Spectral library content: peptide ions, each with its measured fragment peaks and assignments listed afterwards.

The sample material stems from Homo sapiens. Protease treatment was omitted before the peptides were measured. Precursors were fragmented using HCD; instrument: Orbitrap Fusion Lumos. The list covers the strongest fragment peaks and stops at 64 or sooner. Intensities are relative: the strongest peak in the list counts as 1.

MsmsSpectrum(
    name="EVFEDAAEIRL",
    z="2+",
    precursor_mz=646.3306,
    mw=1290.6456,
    Mz=np.array([1162.607, 1063.542, 1046.524, 1045.531, 950.456, 932.448, 926.456, 916.474, 898.464, 803.391, 787.431, 785.381, 770.406, 769.422, 691.389, 674.347, 673.284, 672.404, 656.336, 623.848, 602.247, 601.367, 584.236, 559.320, 541.311, 534.220, 532.275, 530.330, 523.269, 505.229, 488.282, 487.217, 470.272, 463.183, 401.287, 392.145, 387.151, 376.187, 374.135, 369.140, 358.176, 330.181, 316.114, 298.103, 288.203, 277.118, 249.123, 247.144, 245.077, 229.118, 227.066, 219.149, 211.108, 201.123, 201.087, 183.113, 173.081, 156.102, 155.070, 136.076, 129.102, 120.081, 118.174, 118.169]),
    ab=np.array([0.02, 1.00, 0.02, 0.02, 0.04, 0.03, 0.02, 0.66, 0.12, 0.03, 0.93, 0.02, 0.01, 0.02, 0.01, 0.04, 0.03, 0.47, 0.03, 0.01, 0.04, 0.35, 0.01, 0.02, 0.02, 0.02, 0.02, 0.23, 0.04, 0.01, 0.02, 0.02, 0.01, 0.04, 0.22, 0.19, 0.02, 0.04, 0.03, 0.01, 0.10, 0.03, 0.02, 0.02, 0.14, 0.26, 0.18, 0.01, 0.03, 0.25, 0.01, 0.03, 0.11, 0.64, 0.01, 0.15, 0.01, 0.02, 0.03, 0.02, 0.02, 0.52, 0.01, 0.02]),
    annotation=["y10", "y9", "y9-NH3", "y9-H2O", "", "", "", "y8", "y8-H2O", "", "y7", "", "y7-NH3", "y7-H2O", "", "", "b6-H2O", "y6", "", "", "b5-H2O", "y5", "", "", "", "", "y9^2+", "y4", "y9-H2O^2+", "b4", "", "b4-H2O", "AEIR internal", "FEDA internal", "y3", "FED internal", "EDAA internal", "b3", "FED-H2O internal", "", "b3-H2O", "", "EDA internal", "EDA-H2O internal", "y2", "FE internal", "FE-CO internal", "VF internal", "ED internal", "b2", "ED-H2O internal", "VF-CO internal", "b2-H2O", "a2", "AE internal", "", "", "", "", "", "", "imm. F", "", ""]
)
Probability: 99%